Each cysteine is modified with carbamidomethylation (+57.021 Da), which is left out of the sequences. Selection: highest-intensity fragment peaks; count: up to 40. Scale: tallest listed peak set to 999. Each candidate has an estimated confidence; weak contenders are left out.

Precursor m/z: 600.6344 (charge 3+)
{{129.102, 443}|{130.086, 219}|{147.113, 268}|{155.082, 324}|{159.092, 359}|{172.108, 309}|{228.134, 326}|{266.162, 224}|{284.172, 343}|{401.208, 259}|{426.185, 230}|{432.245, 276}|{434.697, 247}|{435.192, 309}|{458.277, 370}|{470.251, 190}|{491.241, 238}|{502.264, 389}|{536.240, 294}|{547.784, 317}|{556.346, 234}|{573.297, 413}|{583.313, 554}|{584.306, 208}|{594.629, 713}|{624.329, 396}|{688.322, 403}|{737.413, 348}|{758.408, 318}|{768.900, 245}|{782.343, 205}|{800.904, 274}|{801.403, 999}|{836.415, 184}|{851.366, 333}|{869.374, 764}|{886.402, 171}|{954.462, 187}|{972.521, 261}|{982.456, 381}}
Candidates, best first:
1) QAAERENSILAM[+15.9949]WHK (99%)
Mods: oxidation on M12
Formula: C77H122N24O24S
Mass error: +1.6 ppm
Share of listed intensity explained: 65%
Cleavages seen: 8 of 14
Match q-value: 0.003
Organism: Trichoplusia ni
Stretches of unproven order: A3-S8, A11-M12
Assignments: y6 = 801.40 | b8-NH3 = 869.37 | p-H2O^3 = 594.63 | y1-H2O = 129.10 | y5 = 688.32 | y5-CH4SO = 624.33 | b9-NH3 = 982.46 | immonium W = 159.09 | y6-CH4SO = 737.41 | y2 = 284.17 | b10-H2O^2 = 547.78 | b8-NH3^2 = 435.19 | a2 = 172.11 | y13^2 = 800.90 | y1 = 147.11 | y6^2 = 401.21 | b8-H2O^2 = 434.70 | y13-CH4SO^2 = 768.90 | b9-H2O^2 = 491.24 | y2-H2O = 266.16 | y1-NH3 = 130.09 | b7-NH3 = 782.34 | y3 = 470.25 | y14^2 = 836.42 | b8 = 886.40

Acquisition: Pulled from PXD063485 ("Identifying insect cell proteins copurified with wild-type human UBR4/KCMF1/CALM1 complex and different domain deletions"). Species sampled: Trichoplusia ni. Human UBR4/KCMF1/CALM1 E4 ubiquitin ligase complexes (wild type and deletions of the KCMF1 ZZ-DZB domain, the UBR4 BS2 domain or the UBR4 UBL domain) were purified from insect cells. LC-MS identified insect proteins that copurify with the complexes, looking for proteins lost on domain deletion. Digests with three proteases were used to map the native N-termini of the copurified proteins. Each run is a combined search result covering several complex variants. Digestion protease: trypsin. MS instrument: Orbitrap Exploris 480 | fragmentation: HCD.